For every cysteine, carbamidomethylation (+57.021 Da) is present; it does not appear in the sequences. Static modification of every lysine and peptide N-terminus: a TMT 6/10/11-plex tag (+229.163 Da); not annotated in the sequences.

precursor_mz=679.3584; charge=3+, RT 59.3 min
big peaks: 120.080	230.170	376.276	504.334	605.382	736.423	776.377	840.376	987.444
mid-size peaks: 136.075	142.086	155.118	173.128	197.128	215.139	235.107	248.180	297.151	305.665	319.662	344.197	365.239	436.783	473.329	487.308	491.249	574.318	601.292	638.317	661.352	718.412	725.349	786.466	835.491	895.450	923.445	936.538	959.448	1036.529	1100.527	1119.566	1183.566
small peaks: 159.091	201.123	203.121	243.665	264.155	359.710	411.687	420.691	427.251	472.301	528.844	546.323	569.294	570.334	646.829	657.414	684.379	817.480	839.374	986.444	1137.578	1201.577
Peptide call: M[+15.9949]NFSDFLTVMTQK
Confidence in the match: 99%
Not ruled out: none found
Elemental formula: C85[13C]8H148N18[15N]2O26S2
Error: +0.5 ppm
Matched intensity: 79%
Bonds covered: 11 of 12
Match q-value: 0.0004
Residues the ladder does not order: M1-N2
Matched peaks: {"840.376": "b(5)", "120.080": "imm(F)", "776.377": "b(5)-CH4SO", "376.276": "y(1)", "605.382": "y(3)", "736.423": "y(4)", "987.444": "b(6)", "230.170": "tag ion", "504.334": "y(2)", "923.445": "b(6)-CH4SO", "1183.566": "b(8)-H2O", "491.249": "b(2)", "835.491": "y(5)", "638.317": "b(3)", "487.308": "y(2)-NH3", "936.538": "y(6)", "718.412": "y(4)-H2O", "173.128": "int TV-CO", "725.349": "b(4)", "661.352": "b(4)-CH4SO", "197.128": "int LT-H2O", "959.448": "a(6)", "1036.529": "b(7)-CH4SO", "1100.527": "b(7)", "215.139": "int LT", "574.318": "b(3)-CH4SO", "235.107": "int FS", "201.123": "int TV", "1137.578": "b(8)-CH4SO", "427.251": "b(2)-CH4SO", "359.710": "y(4)-H2O(2+)", "817.480": "y(5)-H2O", "1201.577": "b(8)"}

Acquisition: organism=Rattus norvegicus. Sample details: material: whole brain. Peptides were generated by digestion with trypsin. Note that the data were acquired on Orbitrap Fusion with HCD fragmentation.